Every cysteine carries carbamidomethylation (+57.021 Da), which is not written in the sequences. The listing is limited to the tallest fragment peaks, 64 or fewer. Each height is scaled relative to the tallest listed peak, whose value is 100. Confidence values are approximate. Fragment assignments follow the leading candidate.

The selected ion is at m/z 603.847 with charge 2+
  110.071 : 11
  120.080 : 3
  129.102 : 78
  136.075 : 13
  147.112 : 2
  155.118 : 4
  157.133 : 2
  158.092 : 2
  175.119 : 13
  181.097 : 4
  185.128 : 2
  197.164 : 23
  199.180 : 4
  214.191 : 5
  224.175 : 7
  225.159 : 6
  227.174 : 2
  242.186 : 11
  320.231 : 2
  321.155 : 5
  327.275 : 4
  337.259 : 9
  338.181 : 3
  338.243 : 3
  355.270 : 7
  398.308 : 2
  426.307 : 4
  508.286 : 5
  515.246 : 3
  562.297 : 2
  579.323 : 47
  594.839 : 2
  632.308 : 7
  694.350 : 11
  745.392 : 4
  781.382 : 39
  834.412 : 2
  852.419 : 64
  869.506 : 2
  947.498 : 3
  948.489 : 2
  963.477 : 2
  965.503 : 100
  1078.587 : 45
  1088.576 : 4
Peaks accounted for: y1 +R (175.119), y2 +Y (338.181), y4 +GL (508.286), y5 +A (579.323), y6 +D (694.350), y7 +S (781.382), y8 +A (852.419), y9 +L (965.503), y10 +L (1078.587), b2 +KL (242.186), b3 +L (355.270), b4 +A (426.307), b9 (869.506), y1-17 (158.092), y2-17 (321.155), y5-17 (562.297), y8-18 (834.412), y9-18 (947.498), b2-18 (224.175), b2-17 (225.159), b3-18 (337.259), b3-17 (338.243), a2 (214.191), a3 (327.275), precursor-18^2 (594.839), int LA-28 (157.133), int LA (185.128), int LL-28 (199.180), int LL (227.174), Y immonium (136.075)
ID: KLLASDAGLYR 99%
Calculated mass: 1205.6768 Da
Share of listed intensity explained: 74%
Backbone bonds with an ion: 9 of 10
Organism: Homo sapiens
Measured neutral mass: 1205.679 Da

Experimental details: The analysed material came from Homo sapiens. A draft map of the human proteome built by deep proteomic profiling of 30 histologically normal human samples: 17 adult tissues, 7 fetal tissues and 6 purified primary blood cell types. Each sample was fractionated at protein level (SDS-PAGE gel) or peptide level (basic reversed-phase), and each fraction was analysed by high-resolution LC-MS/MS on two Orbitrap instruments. Sample conditions: clinical group: histologically normal; time: adult; material: frontal cortex; extract: basic reversed-phase peptide fractionation; method: basic reversed-phase fractionation, LTQ Orbitrap Elite; fraction: 18. Fragmentation method: HCD.